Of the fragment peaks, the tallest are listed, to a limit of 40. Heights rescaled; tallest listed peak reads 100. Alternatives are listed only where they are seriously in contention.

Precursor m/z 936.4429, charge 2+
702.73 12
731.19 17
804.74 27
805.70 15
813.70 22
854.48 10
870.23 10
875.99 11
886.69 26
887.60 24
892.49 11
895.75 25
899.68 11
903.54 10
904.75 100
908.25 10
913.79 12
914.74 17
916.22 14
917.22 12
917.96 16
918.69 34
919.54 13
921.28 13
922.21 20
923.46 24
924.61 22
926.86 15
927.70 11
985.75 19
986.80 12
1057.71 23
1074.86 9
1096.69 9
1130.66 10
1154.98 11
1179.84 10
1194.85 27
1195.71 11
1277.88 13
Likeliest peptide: FVFQGVHAVYEGTM(ox)DR
P(correct): 90%
Molecular formula: C84H122N22O25S; Explained intensity: 24%; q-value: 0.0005; Precursor neutral mass: 1870.871 Da; Order taken from the database: F1-V2, F3-V6, Y10-E11, G12-R16
Matched peaks:
| m/z | ion |
|---|---|
| 813.70 | y14^2+ |
| 886.69 | b8 |
| 887.60 | y7 |
| 985.75 | b9 |
| 986.80 | b9 M+1 |
| 1057.71 | y9 |
| 1194.85 | y10 |
| 1195.71 | y10 M+1 |
| 1277.88 | b11 |

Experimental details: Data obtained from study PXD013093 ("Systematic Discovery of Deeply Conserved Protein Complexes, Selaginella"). The sample was taken from Selaginella moellendorffii. Sample conditions: run type: fraction series; material: green tissue; extract: native protein extract, size exclusion chromatography; fraction: SEC fraction 23. The sample was digested using trypsin. The peptides were measured on Orbitrap Fusion Lumos. Fragments were measured at unit resolution, so match them within 0.5 m/z.